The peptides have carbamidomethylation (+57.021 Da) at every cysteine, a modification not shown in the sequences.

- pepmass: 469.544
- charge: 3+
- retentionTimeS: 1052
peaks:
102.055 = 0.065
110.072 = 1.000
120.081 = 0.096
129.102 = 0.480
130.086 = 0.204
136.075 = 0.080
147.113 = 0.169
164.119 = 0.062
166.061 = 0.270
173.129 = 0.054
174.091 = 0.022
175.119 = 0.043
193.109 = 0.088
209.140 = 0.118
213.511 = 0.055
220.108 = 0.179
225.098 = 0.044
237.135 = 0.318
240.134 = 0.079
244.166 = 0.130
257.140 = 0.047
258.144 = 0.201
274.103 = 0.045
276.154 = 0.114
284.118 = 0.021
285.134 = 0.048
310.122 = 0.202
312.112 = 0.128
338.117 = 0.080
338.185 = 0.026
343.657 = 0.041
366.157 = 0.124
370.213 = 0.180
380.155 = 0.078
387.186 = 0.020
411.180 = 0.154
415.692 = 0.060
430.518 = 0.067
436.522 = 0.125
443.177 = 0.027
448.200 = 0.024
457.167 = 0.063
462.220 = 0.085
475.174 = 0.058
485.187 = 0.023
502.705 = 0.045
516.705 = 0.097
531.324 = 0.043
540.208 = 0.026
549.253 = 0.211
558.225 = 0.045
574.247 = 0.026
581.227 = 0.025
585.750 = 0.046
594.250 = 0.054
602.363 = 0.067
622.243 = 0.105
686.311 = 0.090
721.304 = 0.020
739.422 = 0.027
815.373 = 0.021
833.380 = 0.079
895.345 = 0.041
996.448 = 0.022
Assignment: unassigned

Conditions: Source organism: Dreissena polymorpha. Digestion protease: trypsin. Mass spectrometer: Q Exactive HF.